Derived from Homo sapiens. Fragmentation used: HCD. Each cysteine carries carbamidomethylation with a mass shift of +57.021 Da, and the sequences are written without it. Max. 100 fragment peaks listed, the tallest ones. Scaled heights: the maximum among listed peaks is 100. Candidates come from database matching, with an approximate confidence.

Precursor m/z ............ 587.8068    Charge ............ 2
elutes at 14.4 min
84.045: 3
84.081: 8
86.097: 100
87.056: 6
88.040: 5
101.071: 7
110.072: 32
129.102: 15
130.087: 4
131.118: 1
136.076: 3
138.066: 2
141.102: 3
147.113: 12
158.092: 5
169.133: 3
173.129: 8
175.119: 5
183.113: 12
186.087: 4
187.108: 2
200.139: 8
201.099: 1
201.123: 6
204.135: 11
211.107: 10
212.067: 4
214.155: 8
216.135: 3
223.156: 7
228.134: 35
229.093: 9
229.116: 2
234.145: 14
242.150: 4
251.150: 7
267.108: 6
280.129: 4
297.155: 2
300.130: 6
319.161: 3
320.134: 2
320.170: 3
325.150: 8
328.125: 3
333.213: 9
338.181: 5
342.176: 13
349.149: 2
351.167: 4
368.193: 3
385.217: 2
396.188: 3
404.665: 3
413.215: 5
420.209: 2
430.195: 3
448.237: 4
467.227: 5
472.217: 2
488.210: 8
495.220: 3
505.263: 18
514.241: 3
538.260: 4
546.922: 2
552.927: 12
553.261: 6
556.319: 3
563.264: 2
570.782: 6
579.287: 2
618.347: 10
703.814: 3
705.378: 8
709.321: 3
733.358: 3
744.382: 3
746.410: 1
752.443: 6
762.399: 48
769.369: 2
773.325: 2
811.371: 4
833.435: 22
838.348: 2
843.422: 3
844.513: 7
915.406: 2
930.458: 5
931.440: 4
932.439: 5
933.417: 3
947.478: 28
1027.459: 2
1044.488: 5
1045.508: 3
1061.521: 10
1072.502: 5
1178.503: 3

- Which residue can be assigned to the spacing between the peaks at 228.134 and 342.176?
  Difference 114.042, in line with asparagine (N) (residue mass 114.043).

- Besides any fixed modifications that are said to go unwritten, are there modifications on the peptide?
  No reportable modification.

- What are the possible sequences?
    INNAGSLGDVSK (confidence 99%)

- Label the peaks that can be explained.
  84.081	imm. K-NH3
86.097	imm. L/I
87.056	imm. N
88.040	imm. D
129.102	y1-H2O
130.087	y1-NH3
147.113	y1
158.092	int NA-CO
173.129	int SL-CO
183.113	int SL-H2O
186.087	int NA
187.108	int VS
200.139	a2
201.099	int NN-CO
201.123	int SL
211.107	b2-NH3
216.135	y2-H2O
228.134	b2
229.093	int NN
234.145	y2
300.130	int NNA
325.150	b3-NH3
333.213	y3
342.176	b3
385.217	a4
396.188	b4-NH3
413.215	b4
448.237	y4
505.263	y5
618.347	y6
705.378	y7
744.382	y8-H2O
762.399	y8
833.435	y9
930.458	y10-NH3
947.478	y10
1044.488	y11-NH3
1061.521	y11

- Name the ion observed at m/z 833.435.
  Ion: y9. m/z: 833.435. Corresponds to the last 9 residues (AGSLGDVSK), charge 1+.

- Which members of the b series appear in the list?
  b2, b3 and b4.

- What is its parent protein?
  Sepiapterin reductase (SPR, P35270), residues 98 to 109.